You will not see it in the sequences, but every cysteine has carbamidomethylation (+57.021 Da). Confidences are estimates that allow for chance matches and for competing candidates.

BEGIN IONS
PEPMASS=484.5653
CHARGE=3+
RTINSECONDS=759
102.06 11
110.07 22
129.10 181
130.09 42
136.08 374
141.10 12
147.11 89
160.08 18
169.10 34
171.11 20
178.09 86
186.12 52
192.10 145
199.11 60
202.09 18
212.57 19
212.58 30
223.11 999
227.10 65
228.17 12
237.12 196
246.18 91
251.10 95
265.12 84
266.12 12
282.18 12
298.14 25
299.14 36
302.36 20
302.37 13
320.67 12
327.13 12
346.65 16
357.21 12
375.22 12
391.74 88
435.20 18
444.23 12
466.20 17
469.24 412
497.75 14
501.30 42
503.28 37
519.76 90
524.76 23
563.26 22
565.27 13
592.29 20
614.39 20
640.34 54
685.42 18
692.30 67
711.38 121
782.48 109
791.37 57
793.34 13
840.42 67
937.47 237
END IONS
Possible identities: {"SYYTPEAHQEVK": "99%"}
PTMs: none
Chemical formula: C65H94N16O22
Bond coverage: 10 of 11
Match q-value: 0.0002
Precursor neutral mass: 1450.674 Da
Peak annotations:
223.11,a2
469.24,y8^2
136.08,imm(Y)
937.47,y8
237.12,YT-CO internal
129.10,y1-H2O
711.38,y6
251.10,b2
246.18,y2
519.76,y9^2
147.11,y1
265.12,YT internal
692.30,PEAHQE internal
840.42,y7
227.10,PE internal
199.11,TP internal
640.34,y5
130.09,y1-NH3
503.28,y4
299.14,YY-CO internal
298.14,PEA internal
563.26,PEAHQ internal
110.07,imm(H)
592.29,y10-H2O^2
171.11,TP-CO internal
435.20,PEAH internal
466.20,b8-H2O^2
327.13,YY internal
228.17,y2-H2O
375.22,y3
266.12,HQ internal
357.21,y3-H2O
320.67,y5^2
102.06,imm(E)

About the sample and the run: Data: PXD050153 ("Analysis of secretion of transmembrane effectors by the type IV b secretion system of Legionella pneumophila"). Sample source (organism): Legionella pneumophila. Protease used: trypsin. The measurements used Q Exactive as the mass spectrometer and HCD for fragmentation.